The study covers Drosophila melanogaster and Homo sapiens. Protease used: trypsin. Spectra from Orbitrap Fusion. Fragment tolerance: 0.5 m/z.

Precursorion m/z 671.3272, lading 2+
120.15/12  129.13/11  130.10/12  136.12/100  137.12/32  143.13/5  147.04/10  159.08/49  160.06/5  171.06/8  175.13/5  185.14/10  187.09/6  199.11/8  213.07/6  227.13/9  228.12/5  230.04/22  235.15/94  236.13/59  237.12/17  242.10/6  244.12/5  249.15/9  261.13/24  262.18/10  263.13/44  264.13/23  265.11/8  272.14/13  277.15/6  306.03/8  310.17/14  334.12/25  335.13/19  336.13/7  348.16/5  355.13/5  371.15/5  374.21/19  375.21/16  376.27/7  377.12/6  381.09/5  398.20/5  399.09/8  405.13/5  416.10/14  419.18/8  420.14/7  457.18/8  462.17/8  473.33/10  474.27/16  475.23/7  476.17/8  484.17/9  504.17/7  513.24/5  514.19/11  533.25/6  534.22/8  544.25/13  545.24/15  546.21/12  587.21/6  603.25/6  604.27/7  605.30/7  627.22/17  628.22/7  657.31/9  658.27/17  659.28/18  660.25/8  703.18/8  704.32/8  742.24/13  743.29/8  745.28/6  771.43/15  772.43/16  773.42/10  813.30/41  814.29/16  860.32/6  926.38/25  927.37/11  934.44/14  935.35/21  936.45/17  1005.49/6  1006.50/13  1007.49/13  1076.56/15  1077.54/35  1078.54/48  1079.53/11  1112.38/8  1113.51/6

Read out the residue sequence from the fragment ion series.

Neutral mass 1340.640 Da (precursor m/z 671.3272, 2+).

The y series is read from the C-terminus and starts from water plus a proton (19.018):
y1 147.04: +128.02 = K/Q
y2 310.17: +163.13 = Y
y3 457.18: +147.01 = F
y4 514.19: +57.01 = G
y5 627.22: +113.03 = L/I
y6 742.24: +115.02 = D
y7 813.30: +71.06 = A
y8 926.38: +113.08 = L/I
y9 1112.38: +186.00 = W
The gap from the last y ion to the whole peptide (MH+) is 229.27, which corresponds to maybe D + N, or K/Q + T; order not shown

From a start of one proton (1.007), the b ions read from the N-terminal end:
b2 230.04: +229.03 = maybe D + N, or K/Q + T; order not shown
b3 416.10: +186.06 = W

So far the sequence reads {229.03}WLADLGFY(K/Q), with masses in place of the unread parts. Read L as L or I.

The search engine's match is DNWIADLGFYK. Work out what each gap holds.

229.03: DN, 229.070 by calculation
Whole peptide: calculated 1340.640 Da, measured 1340.640.

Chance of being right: 99%
Annotation: 120.15 immonium F, 130.10 y1-NH3, 136.12 immonium Y, 147.04 y1, 159.08 immonium W, 213.07 b2-NH3, 230.04 b2, 310.17 y2, 399.09 b3-NH3, 416.10 b3, 457.18 y3, 514.19 y4, 627.22 y5, 628.22 y5 iso1, 742.24 y6, 743.29 y6 iso1, 813.30 y7, 814.29 y7 iso1, 926.38 y8, 927.37 y8 iso1, 1112.38 y9, 1113.51 y9 iso1